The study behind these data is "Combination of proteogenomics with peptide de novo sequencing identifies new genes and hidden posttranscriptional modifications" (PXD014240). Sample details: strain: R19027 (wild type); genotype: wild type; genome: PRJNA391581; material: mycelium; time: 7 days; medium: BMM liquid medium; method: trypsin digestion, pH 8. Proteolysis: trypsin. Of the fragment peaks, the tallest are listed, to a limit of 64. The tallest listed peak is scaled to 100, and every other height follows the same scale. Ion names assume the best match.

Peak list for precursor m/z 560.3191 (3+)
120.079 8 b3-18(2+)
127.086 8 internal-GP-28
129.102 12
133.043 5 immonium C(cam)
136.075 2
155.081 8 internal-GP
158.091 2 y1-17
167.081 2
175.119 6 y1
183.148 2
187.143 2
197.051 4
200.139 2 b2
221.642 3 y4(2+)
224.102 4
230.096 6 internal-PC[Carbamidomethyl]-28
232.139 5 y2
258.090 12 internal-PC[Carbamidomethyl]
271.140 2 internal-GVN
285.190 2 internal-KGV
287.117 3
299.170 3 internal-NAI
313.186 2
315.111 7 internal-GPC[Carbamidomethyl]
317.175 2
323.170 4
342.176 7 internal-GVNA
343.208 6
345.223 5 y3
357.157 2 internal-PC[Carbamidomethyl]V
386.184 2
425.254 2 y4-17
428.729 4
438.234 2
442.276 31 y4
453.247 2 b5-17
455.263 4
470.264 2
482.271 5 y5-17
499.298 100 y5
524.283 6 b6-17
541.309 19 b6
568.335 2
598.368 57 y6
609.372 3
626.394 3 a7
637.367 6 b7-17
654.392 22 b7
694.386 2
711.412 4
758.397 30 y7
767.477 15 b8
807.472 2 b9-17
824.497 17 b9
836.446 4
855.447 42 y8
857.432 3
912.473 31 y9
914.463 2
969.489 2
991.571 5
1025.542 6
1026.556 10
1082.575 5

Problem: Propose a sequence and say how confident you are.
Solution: AKGVNAILGPC[Carbamidomethyl]VGPLGR
Confidence: near certain, 98%

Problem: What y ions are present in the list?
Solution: y1, y2, y3, y4, y5, y6, y7, y8 and y9.

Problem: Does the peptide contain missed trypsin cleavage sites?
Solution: Count: 1. Location: after K2.